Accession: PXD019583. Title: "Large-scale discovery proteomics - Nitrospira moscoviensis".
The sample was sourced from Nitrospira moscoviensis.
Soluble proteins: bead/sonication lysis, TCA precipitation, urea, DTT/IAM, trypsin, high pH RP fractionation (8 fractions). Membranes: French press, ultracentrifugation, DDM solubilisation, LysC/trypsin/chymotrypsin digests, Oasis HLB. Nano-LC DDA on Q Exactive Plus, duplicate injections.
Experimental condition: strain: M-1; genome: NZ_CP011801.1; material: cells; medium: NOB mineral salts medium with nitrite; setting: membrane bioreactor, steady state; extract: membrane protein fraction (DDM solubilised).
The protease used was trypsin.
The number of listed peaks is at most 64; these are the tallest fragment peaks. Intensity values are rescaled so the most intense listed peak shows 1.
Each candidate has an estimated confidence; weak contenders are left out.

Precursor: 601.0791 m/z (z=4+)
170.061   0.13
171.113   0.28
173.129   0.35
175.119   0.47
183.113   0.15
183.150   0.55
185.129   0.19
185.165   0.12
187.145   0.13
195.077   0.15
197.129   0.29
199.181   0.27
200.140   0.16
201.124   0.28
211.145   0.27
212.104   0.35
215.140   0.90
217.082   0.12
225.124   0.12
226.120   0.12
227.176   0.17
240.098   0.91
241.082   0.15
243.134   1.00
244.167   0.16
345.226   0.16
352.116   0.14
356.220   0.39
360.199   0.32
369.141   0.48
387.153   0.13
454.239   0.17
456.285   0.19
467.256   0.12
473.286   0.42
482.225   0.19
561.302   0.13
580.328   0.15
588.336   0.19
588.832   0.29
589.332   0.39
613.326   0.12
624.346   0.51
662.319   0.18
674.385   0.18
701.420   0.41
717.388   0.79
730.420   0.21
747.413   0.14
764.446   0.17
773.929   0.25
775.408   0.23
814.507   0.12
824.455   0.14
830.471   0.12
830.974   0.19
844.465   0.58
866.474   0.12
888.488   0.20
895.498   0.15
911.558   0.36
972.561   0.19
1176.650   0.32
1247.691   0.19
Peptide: EQEILELIWAGFKNKEIGQR
Estimated probability: 0.99
Modified residues: none
Calculated monoisotopic mass: 2400.2801 Da
Mass error: +3.0 ppm
Matched intensity: 43%
Stretches of unproven order: E1-E3, G11-F12, K15-E16, G18-Q19
Fragment assignments:
240.098,b2-H2O
717.388,y12^2+
844.465,y7
624.346,y11^2+
369.141,b3-H2O
175.119,y1
473.286,y4
356.220,internal EIL
589.332,y10^2+ 13C
360.199,y3
1176.650,y10
588.832,y10^2+
773.929,y13^2+
730.420,y6
830.974,y14^2+ 13C
1247.691,y11
482.225,b4-H2O
972.561,y8
241.082,b2-NH3
387.153,b3
830.471,y14^2+
613.326,b5